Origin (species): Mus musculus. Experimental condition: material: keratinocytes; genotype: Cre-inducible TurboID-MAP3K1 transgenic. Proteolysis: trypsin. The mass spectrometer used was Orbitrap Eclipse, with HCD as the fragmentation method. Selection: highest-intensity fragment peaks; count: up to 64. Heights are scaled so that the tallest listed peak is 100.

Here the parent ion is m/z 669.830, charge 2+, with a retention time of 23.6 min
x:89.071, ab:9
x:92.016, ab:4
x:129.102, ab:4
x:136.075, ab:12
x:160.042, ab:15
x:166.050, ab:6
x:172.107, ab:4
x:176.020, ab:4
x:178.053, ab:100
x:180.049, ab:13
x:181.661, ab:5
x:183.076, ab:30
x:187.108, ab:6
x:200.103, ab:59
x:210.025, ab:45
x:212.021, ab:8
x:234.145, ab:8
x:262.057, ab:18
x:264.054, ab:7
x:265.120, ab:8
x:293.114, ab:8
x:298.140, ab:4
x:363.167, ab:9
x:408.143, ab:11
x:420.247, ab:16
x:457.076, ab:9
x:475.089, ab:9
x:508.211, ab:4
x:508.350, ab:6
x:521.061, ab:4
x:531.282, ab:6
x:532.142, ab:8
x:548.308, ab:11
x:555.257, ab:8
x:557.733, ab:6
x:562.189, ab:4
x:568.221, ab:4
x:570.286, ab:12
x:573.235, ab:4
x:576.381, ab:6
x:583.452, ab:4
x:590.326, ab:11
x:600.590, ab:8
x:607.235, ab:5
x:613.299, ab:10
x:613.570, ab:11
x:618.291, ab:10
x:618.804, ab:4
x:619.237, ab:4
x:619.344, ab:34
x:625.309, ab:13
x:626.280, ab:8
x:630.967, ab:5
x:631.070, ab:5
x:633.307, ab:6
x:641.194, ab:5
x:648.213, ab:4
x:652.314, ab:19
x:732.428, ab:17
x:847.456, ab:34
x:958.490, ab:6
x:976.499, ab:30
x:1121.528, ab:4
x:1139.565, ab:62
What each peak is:
  234.15 y2+
  420.25 y3+
  548.31 y4+
  619.34 y5+
  732.43 y6+
  847.46 y7+
  976.50 y8+
  1139.57 y9+
  570.29 y9++
  200.10 b2+
  363.17 b3+
  607.24 b5+
  129.10 y1-H2O+
  531.28 y4-NH3+
  958.49 y8-H2O+
  625.31 y10-H2O++
  183.08 b2-NH3+
  172.11 a2+
  265.12 internal YE-CO
  293.11 internal YE
  408.14 internal YED
  136.08 Y immonium
Sequences that fit:
- AQYEDIAQK[+58.0055]SK, probability 0.75